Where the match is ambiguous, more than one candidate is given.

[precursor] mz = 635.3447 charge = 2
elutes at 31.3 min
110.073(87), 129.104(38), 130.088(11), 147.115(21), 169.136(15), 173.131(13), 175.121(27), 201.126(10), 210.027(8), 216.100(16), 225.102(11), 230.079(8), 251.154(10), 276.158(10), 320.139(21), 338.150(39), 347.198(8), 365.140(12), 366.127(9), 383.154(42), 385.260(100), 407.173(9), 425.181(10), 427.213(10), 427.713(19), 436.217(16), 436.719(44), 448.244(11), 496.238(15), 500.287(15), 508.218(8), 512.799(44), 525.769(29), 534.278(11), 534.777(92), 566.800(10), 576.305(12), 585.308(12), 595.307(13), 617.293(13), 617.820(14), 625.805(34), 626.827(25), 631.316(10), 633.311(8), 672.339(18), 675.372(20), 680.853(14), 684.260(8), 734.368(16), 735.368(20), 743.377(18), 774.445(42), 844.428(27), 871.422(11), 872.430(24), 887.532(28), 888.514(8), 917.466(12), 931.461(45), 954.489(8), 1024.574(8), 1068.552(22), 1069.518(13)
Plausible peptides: {"MNHLVVQTAEK": 0.99}
Precursor mass error: +15.9 ppm; Explained intensity: 33%; Backbone bonds with an ion: 9 of 10
Annotation: 110.073 [Imm-H]; 129.104 [y1-H2O]; 130.088 [y1-NH3]; 147.115 [y1]; 276.158 [y2]; 347.198 [y3]; 365.140 [b3-H2O]; 366.127 [b3-NH3]; 383.154 [b3]; 448.244 [y4]; 496.238 [b4]; 512.799 [y9^2+]; 576.305 [y5]; 595.307 [b5]; 626.827 [p-NH3^2+]; 675.372 [y6]; 774.445 [y7]; 887.532 [y8]

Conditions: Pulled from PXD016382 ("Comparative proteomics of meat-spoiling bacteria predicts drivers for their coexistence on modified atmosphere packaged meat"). Experimental condition: material: bacterial cells; medium: meat simulation medium; time: exponential growth phase. The proteins were cleaved with trypsin. Fragmentation: HCD; instrument: Q Exactive HF-X.